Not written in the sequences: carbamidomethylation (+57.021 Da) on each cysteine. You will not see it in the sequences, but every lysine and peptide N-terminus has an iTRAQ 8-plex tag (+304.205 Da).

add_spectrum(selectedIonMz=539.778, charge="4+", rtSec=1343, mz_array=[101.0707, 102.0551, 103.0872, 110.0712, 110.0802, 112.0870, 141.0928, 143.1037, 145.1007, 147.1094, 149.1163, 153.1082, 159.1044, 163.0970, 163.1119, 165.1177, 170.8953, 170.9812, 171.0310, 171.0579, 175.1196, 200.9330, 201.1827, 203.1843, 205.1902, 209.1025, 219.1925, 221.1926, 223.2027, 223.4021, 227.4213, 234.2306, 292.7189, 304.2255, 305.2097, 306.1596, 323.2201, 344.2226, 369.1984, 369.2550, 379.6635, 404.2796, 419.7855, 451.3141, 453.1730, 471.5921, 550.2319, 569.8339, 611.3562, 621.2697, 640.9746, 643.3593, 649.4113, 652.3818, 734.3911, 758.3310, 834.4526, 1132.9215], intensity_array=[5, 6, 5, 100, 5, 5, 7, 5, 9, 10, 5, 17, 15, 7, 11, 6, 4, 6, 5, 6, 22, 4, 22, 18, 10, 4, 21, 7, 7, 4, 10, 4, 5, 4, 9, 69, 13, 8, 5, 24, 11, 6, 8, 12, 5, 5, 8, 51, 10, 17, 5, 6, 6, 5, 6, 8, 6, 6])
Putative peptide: KTANDM[Oxidation]IHAEN[Deamidated]MR
ID confidence: 0.99
Modified residues: oxidation on M6 and deamidation on N11
Calculated monoisotopic mass: 2155.0975 Da
Bonds covered: 9 of 12
Protein: Moesin (MSN, A0A452EEE2)
Precursor neutral mass: 2155.083 Da
Peaks accounted for: 102.0551 [immonium E], 110.0712 [immonium H], 112.0870 [immonium R-NH3], 175.1196 [y1], 209.1025 [int. HA], 306.1596 [y2], 369.2550 [b1++], 379.6635 [y6++], 419.7855 [b2++], 453.1730 [int. HAEN[Deamidated]], 550.2319 [y4], 569.8339 [b5++], 621.2697 [y5], 643.3593 [b6++], 758.3310 [y6]

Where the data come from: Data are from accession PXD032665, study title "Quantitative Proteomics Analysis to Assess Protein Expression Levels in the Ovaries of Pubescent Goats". Organism(s): Capra hircus. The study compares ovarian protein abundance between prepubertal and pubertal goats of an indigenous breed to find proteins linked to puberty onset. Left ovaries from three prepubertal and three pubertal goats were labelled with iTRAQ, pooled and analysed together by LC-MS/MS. The sample: strain: Anhui white goat; material: ovary; itraq mix: prepubertal and pubertal ovaries. The digestion used trypsin. Instrument = Q Exactive HF.